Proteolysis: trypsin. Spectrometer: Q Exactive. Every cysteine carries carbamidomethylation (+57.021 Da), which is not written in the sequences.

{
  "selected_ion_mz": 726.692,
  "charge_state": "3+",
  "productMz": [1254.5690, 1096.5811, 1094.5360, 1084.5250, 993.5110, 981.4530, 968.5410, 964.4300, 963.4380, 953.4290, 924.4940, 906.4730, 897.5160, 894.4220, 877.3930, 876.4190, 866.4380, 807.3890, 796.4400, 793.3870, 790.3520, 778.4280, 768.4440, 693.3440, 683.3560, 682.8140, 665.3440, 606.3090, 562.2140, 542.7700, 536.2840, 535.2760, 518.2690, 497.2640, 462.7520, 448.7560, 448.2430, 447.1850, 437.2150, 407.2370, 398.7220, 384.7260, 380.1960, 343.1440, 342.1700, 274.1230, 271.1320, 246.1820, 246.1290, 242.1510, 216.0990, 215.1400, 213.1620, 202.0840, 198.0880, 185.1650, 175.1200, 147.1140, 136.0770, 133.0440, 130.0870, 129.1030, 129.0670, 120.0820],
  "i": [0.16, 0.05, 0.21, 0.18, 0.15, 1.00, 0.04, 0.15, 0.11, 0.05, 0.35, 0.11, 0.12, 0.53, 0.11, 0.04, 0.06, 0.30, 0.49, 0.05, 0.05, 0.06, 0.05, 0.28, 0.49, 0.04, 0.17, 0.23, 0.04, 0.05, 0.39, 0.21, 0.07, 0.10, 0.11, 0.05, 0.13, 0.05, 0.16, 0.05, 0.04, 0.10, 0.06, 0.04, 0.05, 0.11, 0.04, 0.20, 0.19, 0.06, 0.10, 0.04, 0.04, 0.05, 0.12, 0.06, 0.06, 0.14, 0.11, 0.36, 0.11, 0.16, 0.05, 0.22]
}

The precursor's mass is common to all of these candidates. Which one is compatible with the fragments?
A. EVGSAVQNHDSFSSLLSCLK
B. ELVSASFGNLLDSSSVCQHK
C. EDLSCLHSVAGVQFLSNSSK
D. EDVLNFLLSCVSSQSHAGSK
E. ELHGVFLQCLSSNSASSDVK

E, that is, ELHGVFLQCLSSNSASSDVK. Counting the matched b and y ions gives 1 for A, 1 for B, 1 for C, 1 for D and 21 for E.

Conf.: 0.99
Peak annotations: 147.11 is y1 | 246.18 is y2 | 448.24 is y4 | 535.28 is y5 | 606.31 is y6 | 693.34 is y7 | 807.39 is y8 | 894.42 is y9 | 981.45 is y10 | 1094.54 is y11 | 1254.57 is y12 | 380.20 is b3 | 437.22 is b4 | 536.28 is b5 | 683.36 is b6 | 796.44 is b7 | 398.72 is b7^2 | 924.49 is b8 | 462.75 is b8^2 | 1084.53 is b9 | 542.77 is b9^2 | 129.10 is y1-H2O | 130.09 is y1-NH3 | 790.35 is y8-NH3 | 876.42 is y9-H2O | 877.39 is y9-NH3 | 963.44 is y10-H2O | 964.43 is y10-NH3 | 682.81 is y13-H2O^2 | 518.27 is b5-H2O | 665.34 is b6-H2O | 778.43 is b7-H2O | 215.14 is a2 | 768.44 is a7 | 202.08 is internal-SN | 242.15 is internal-LQ | 246.13 is internal-CL-CO | 274.12 is internal-CL | 120.08 is imm. F | 133.04 is imm. C(cam)